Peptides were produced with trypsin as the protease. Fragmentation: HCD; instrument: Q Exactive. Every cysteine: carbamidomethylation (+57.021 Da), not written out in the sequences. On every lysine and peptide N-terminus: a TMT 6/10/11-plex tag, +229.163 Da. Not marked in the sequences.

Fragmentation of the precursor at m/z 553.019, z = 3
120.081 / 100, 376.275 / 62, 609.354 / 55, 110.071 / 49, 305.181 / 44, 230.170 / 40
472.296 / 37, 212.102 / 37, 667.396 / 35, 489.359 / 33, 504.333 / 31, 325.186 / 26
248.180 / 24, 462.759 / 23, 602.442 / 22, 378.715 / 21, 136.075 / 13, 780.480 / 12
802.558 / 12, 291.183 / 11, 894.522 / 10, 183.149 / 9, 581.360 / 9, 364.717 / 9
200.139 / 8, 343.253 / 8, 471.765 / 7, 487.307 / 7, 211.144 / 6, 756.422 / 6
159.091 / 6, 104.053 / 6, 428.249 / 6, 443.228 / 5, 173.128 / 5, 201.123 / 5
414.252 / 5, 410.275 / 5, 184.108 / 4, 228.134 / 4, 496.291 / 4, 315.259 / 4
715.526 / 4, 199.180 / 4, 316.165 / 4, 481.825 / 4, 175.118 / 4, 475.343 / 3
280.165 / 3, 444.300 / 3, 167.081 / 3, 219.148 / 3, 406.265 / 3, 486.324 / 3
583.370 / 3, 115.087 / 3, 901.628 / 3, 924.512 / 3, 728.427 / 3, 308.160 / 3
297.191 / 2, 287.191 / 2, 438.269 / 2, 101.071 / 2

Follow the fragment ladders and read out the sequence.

Precursor m/z 553.019 at 3+ works out to 1656.035 Da neutral mass.

Starting from water plus a proton (19.018), the y series reads from the C-terminus:
y1 376.275: +357.257 = K(+229.16)
y2 489.359: +113.084 = L/I
y3 602.442: +113.083 = L/I
y4 715.526: +113.084 = L/I
y5 802.558: +87.032 = S
y6 901.628: +99.070 = V
From the last y ion up to MH+: 755.41 = residues left unassigned

The b-ion series, read from the N-terminus, with a start of 1.007 (one proton):
b1 343.253: +342.246 = L/I with the terminal +229.16
b2 472.296: +129.043 = E
b3 609.354: +137.058 = H
b4 756.422: +147.068 = F

It matches LEHFVSILLK, which is 1656.038 Da by calculation. Note that the steps do not separate L from I.

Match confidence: 0.99
Annotation: y1 at 376.28 | y2 at 489.36 | y3 at 602.44 | y4 at 715.53 | y5 at 802.56 | y6 at 901.63 | b1 at 343.25 | b2 at 472.30 | b3 at 609.35 | b3 2+ at 305.18 | b4 at 756.42 | b4 2+ at 378.72 | b5 2+ at 428.25 | b6 2+ at 471.77 | b6-H2O at 924.51 | b6-H2O 2+ at 462.76 | a1 at 315.26 | a2 at 444.30 | a3 at 581.36 | a4 at 728.43 | int. SI-CO at 173.13 | int. SI at 201.12 | imm H at 110.07 | imm F at 120.08 | whole tag at 230.17